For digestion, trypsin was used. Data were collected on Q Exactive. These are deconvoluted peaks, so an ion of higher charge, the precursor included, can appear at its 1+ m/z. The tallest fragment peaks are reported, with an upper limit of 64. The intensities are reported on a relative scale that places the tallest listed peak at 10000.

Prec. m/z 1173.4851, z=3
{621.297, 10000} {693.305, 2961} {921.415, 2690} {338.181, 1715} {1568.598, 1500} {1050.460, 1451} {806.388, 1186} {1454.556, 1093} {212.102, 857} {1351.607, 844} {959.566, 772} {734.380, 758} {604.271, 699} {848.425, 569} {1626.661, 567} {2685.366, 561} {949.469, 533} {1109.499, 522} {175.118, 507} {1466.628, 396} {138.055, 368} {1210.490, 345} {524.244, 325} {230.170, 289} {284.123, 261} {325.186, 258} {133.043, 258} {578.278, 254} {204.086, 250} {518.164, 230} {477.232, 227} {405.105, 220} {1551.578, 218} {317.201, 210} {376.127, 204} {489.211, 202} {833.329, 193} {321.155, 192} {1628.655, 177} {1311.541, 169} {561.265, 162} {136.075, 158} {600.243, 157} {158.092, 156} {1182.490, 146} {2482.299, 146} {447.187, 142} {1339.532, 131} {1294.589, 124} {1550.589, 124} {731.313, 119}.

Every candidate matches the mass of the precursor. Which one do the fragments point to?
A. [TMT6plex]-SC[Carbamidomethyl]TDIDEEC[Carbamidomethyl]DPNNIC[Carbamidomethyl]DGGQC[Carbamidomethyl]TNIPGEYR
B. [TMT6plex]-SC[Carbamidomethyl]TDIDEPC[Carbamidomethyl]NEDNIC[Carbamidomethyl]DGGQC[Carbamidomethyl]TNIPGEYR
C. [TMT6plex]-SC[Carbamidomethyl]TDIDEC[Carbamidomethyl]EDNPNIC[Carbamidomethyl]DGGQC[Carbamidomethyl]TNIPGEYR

Answer C: [TMT6plex]-SC[Carbamidomethyl]TDIDEC[Carbamidomethyl]EDNPNIC[Carbamidomethyl]DGGQC[Carbamidomethyl]TNIPGEYR. Series b and y, matched ions: 21 for A, 19 for B and 23 for C.

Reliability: firm
Matched peaks: immonium C(cam) = 133.043, immonium Y = 136.075, y1-NH3+ = 158.092, y1+ = 175.118, NP internal = 212.102, tag ion = 230.170, PGE internal = 284.123, b1+ = 317.201, y2-NH3+ = 321.155, PNI internal = 325.186, y2+ = 338.181, C[Carbamidomethyl]TN internal = 376.127, DEC[Carbamidomethyl] internal = 405.105, PGEY internal = 447.187, b2+ = 477.232, C[Carbamidomethyl]TNI internal = 489.211, y4+ = 524.244, b3+ = 578.278, PNIC[Carbamidomethyl]D internal = 600.243, y5-NH3+ = 604.271, y5+ = 621.297, b4+ = 693.305, y6+ = 734.380, b5+ = 806.388, y7+ = 848.425, b6+ = 921.415, y8+ = 949.469, b7+ = 1050.460, y9+ = 1109.499, a8+ = 1182.490, b8+ = 1210.490, y11+ = 1294.589, a9+ = 1311.541, b9+ = 1339.532, y12+ = 1351.607, b10+ = 1454.556, y13+ = 1466.628, b11-H2O+ = 1550.589, b11-NH3+ = 1551.578, b11+ = 1568.598, y14+ = 1626.661